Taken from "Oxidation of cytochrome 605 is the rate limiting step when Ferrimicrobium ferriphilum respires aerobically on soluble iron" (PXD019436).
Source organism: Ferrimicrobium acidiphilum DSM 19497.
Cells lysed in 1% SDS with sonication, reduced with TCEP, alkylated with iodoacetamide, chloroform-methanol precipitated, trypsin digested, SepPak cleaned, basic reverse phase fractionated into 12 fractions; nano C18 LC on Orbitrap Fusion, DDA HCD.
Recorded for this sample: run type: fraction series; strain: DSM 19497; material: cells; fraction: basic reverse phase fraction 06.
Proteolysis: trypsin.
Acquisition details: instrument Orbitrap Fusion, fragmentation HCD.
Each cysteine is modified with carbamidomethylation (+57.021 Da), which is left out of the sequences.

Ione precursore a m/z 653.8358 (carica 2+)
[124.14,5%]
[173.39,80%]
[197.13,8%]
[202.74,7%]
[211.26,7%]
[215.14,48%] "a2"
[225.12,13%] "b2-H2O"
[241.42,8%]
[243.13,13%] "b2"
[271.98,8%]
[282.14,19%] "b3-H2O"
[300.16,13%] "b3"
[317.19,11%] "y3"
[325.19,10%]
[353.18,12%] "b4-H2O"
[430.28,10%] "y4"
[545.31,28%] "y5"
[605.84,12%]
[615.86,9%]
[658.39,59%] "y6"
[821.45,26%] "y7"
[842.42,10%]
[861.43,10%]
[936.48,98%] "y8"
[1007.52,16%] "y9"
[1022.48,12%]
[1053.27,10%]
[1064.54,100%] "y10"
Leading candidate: EIGAN[+0.9840]YLDLAAR
Confidence in the match: 99%
Mods: deamidation on N5 | Chemical formula: C57H91N15O20 | Mass error: +0.4 ppm | Intensity explained: 70% | Protein: L-cysteine:1D-myo-inositol 2-amino-2-deoxy-alpha-D-glucopyranoside ligase (mshC, A0A0D8FY50) | Observed mass: 1305.657 Da | Order not fixed by the main ion series: E1-I2, A10-R12